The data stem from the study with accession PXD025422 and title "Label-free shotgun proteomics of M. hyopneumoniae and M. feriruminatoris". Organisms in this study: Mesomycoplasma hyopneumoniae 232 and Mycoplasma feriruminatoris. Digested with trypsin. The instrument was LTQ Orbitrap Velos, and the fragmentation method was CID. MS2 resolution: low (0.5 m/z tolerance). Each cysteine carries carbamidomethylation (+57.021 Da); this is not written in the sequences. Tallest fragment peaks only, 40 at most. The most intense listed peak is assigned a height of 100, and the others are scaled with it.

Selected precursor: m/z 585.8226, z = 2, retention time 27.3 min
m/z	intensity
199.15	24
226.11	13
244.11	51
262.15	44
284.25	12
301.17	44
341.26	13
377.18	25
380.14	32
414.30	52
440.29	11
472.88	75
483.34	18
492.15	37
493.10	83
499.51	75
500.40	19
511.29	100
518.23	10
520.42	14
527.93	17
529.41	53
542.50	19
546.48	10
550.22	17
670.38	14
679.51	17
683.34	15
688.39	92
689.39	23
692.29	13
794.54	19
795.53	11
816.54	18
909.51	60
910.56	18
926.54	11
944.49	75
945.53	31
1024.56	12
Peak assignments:
mz,ion
262.15,y2+
377.18,y3+
492.15,y4+
688.39,y6+
816.54,y7+
944.49,y9+
472.88,y9++
529.41,y10++
284.25,b3+
483.34,b5+
679.51,b7+
794.54,b8+
909.51,b9+
1024.56,b10+
244.11,y2-H2O+
670.38,y6-H2O+
926.54,y9-H2O+
520.42,y10-H2O++
199.15,a2+
689.39,y6+ M+1
795.53,b8+ M+1
910.56,b9+ M+1
945.53,y9+ M+1
Likeliest peptide: LIGAKPVN[Deamidated]DDK
Confidence in the match: secure
Not ruled out: none
Theoretical neutral mass: 1169.6292 Da
Precursor error: +1.2 ppm
Bond coverage: 9 of 10
Organism: Mesomycoplasma hyopneumoniae
Precursor neutral mass: 1169.631 Da
Residues the ladder does not order: P6-V7